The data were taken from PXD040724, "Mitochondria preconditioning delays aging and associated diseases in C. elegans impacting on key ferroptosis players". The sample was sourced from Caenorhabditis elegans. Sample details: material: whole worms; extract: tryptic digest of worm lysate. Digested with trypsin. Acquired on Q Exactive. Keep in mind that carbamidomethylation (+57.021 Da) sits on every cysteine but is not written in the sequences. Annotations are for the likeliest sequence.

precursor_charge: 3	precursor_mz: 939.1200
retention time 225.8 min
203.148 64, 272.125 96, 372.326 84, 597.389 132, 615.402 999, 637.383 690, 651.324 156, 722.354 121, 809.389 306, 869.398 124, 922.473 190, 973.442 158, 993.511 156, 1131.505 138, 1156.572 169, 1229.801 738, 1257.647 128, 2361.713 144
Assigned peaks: 651.324 = y5, 722.354 = y6 +A, 809.389 = y7 +S, 922.473 = y8 +L, 993.511 = y9 +A, 1156.572 = y10 +Y, 1257.647 = y11 +T, 272.125 = b3 +VDG, 1131.505 = b11
Possible identities:
1) VDGSSIQSEEVWAGITYALSAMMIEK | highly likely, 90%
Theoretical neutral mass: 2814.3456 Da; Mass error: -2.6 ppm; Protein's organism: Caenorhabditis elegans; Measured neutral mass: 2814.338 Da